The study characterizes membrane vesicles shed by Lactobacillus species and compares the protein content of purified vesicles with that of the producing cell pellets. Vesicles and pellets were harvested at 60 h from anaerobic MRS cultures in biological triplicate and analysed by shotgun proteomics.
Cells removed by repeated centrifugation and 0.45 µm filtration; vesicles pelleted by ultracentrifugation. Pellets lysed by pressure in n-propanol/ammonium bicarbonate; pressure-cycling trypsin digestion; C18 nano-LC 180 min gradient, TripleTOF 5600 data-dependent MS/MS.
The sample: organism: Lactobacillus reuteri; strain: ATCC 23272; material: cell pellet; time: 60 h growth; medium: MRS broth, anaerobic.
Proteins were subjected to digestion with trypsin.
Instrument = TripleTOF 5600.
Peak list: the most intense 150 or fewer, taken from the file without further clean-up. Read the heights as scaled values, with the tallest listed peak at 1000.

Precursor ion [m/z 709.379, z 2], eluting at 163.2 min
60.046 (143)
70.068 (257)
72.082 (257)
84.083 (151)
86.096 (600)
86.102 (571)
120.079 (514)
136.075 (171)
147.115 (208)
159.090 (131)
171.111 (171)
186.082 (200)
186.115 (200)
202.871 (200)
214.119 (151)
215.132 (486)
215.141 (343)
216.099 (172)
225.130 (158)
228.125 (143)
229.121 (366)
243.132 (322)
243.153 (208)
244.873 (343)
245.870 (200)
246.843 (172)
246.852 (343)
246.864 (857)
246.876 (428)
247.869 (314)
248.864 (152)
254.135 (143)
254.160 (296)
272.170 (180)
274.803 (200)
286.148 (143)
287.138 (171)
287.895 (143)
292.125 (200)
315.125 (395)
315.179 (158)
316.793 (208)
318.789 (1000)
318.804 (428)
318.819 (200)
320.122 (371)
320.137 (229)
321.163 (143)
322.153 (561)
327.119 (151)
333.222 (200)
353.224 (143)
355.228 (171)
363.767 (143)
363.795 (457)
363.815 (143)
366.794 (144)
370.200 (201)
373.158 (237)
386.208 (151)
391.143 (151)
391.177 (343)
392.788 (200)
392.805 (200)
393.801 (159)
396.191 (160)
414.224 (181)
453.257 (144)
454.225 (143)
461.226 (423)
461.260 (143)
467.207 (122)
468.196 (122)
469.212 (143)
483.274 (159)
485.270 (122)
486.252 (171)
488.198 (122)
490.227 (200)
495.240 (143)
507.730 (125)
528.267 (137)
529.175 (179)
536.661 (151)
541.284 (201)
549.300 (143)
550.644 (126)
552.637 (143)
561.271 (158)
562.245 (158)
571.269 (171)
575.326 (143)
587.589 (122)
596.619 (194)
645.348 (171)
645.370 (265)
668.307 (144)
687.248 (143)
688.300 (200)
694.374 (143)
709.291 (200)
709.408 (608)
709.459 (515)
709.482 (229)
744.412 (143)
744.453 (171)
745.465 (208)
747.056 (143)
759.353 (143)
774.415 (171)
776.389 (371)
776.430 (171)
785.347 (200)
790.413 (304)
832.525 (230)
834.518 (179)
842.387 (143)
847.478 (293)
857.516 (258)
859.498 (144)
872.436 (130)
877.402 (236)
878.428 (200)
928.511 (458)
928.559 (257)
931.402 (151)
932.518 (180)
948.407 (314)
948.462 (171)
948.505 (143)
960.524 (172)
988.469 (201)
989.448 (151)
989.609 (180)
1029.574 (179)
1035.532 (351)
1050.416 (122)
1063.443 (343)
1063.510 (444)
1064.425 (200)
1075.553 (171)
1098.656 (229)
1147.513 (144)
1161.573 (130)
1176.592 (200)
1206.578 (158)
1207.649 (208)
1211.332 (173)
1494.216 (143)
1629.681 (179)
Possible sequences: {"DGFAVALVALNEAK": "confident, 99%"}
Mods: none
Intensity explained: 14%
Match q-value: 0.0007
Source protein: diacetyl reductase [(S)-acetoin forming] (Lreu_1449, A5VLH1)
Residues: 26-39
Species: Limosilactobacillus reuteri
Observed mass: 1416.743 Da
Order not shown by the fragments: D1-F3, A9-L10, N11-A13
Fragment annotation: 147.115 -> y1, 461.226 -> y4, 645.348 -> y6, 744.453 -> y7, 857.516 -> y8, 928.559 -> y9, 1098.656 -> y11, 320.122 -> b3, 391.177 -> b4, 490.227 -> b5, 561.271 -> b6, 373.158 -> b4-H2O, 292.125 -> a3, 72.082 -> immonium V, 84.083 -> immonium K-NH3, 86.096 -> immonium L/I, 120.079 -> immonium F